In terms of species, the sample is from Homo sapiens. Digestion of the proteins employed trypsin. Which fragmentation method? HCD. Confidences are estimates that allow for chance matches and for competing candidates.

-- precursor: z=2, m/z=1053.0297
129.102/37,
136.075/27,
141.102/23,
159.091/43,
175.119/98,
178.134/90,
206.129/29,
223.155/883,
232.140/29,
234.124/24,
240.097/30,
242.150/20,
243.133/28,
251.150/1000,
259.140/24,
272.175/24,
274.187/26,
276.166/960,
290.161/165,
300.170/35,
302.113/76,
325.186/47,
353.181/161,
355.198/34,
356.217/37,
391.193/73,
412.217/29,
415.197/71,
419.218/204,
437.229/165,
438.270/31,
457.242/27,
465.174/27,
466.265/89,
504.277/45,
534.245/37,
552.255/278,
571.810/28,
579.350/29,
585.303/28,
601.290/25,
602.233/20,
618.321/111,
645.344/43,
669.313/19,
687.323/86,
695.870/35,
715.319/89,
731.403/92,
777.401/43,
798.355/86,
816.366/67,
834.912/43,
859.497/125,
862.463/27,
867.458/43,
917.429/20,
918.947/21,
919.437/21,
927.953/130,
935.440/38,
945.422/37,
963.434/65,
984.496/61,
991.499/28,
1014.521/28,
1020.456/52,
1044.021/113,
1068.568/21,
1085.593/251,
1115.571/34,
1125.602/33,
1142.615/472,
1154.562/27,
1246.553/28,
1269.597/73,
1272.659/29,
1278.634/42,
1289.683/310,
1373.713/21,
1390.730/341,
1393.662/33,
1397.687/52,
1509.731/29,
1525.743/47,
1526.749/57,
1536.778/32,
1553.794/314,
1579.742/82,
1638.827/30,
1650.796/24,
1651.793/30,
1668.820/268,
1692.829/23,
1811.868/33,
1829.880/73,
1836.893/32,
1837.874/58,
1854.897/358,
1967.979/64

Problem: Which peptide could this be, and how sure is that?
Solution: HLWDYTFGPEKLNIDTR (prob. 0.99)

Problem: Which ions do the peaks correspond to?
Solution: 175.119 y1, 276.166 y2, 391.193 y3, 504.277 y4, 618.321 y5, 731.403 y6, 859.497 y7, 1085.593 y9, 1142.615 y10, 571.810 y10 2+, 1289.683 y11, 645.344 y11 2+, 1390.730 y12, 695.870 y12 2+, 1553.794 y13, 777.401 y13 2+, 1668.820 y14, 834.912 y14 2+, 1854.897 y15, 927.953 y15 2+, 1967.979 y16, 984.496 y16 2+, 251.150 b2, 437.229 b3, 552.255 b4, 715.319 b5, 816.366 b6, 963.434 b7, 1020.456 b8, 1246.553 b10, 1829.880 b15, 259.140 y2-NH3, 601.290 y5-NH3, 1068.568 y9-NH3, 1272.659 y11-NH3, 1373.713 y12-NH3, 1536.778 y13-NH3, 1650.796 y14-H2O, 1651.793 y14-NH3, 1836.893 y15-H2O, 1837.874 y15-NH3, 918.947 y15-H2O 2+, 919.437 y15-NH3 2+, 419.218 b3-H2O, 534.245 b4-H2O, 798.355 b6-H2O, 945.422 b7-H2O, 1811.868 b15-H2O, 223.155 a2, 687.323 a5, 935.440 a7, 1044.021 precursor-H2O 2+, 272.175 LW-CO internal, 300.170 LW internal, 302.113 WD internal, 355.198 PEK internal, 412.217 GPEK internal, 415.197 LWD internal, 465.174 WDY internal, 136.075 imm(Y), 159.091 imm(W)